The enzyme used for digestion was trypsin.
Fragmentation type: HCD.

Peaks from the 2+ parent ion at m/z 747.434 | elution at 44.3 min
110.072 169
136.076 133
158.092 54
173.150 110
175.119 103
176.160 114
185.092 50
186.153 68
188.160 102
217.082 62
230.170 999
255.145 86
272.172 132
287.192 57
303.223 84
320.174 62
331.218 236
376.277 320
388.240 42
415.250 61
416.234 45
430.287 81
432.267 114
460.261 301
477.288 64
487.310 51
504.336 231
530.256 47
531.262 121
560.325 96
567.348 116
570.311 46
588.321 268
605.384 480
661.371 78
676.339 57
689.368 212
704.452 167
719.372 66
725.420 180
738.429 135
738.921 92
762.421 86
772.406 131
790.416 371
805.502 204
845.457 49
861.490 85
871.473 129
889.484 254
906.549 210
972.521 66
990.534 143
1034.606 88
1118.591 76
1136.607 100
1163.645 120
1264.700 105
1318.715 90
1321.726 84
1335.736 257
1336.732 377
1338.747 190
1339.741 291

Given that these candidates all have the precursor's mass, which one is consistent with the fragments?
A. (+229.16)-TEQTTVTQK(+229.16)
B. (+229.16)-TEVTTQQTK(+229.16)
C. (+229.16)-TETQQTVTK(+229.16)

Best fit: A
Series b and y, matched ions: 16 for A, 8 for B and 8 for C.

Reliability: 0.99
Peak assignments:
230.17 → cleaved tag
303.22 → a1
331.22 → b1
376.28 → y1
432.27 → a2
460.26 → b2
487.31 → y2-NH3
504.34 → y2
560.33 → a3
570.31 → b3-H2O
588.32 → b3
605.38 → y3
661.37 → a4
689.37 → b4
704.45 → y4
738.43 → prec-H2O++
738.92 → prec-NH3++
762.42 → a5
772.41 → b5-H2O
790.42 → b5
805.50 → y5
861.49 → a6
871.47 → b6-H2O
889.48 → b6
906.55 → y6
972.52 → b7-H2O
990.53 → b7
1034.61 → y7
1118.59 → b8
1163.65 → y8